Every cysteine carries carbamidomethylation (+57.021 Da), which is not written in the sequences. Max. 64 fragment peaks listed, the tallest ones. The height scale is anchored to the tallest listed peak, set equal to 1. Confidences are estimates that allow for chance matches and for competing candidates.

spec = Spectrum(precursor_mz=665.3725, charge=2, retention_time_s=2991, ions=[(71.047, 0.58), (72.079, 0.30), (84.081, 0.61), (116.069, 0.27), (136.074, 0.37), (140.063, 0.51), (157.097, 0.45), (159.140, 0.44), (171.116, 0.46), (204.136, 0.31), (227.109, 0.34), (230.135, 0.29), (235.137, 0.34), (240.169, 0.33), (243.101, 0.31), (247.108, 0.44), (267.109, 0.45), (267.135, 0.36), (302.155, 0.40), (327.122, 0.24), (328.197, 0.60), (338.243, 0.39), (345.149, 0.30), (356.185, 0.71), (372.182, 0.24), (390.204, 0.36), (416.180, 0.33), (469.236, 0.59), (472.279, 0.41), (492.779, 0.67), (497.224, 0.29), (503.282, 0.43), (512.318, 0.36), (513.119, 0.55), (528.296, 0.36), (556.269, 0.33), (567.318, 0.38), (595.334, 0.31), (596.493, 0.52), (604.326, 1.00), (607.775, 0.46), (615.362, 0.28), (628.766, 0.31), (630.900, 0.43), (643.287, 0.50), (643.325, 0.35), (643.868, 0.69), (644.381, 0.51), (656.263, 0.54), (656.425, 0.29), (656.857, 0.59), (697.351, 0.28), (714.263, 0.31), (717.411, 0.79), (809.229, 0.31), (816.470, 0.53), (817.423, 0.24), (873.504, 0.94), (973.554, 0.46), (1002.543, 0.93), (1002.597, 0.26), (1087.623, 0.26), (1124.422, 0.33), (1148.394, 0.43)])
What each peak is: 204.136 -> y2, 390.204 -> y4, 503.282 -> y5, 604.326 -> y6, 717.411 -> y7, 816.470 -> y8, 873.504 -> y9, 1002.543 -> y10, 157.097 -> b2, 328.197 -> b3, 372.182 -> y4-H2O, 492.779 -> y10-H2O²⁺, 656.857 -> precursor-NH3²⁺, 72.079 -> immonium V, 84.081 -> immonium K-NH3
Peptide: VGK[Carbamyl]EGVITIADGK (confidence 90%)
Formula: C57H100N16O20; Mass error: +0.4 ppm; Share of listed intensity explained: 31%; Bond coverage: 9 of 12

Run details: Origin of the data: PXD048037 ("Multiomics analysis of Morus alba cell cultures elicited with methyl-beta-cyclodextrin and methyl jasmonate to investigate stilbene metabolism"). The analysed material came from Morus alba. The sample: material: suspension culture cells; extract: total protein, phenol extraction, tryptic digest. Digested with trypsin. MS2 spectra: CID, acquired on 6550 iFunnel Q-TOF LC/MS.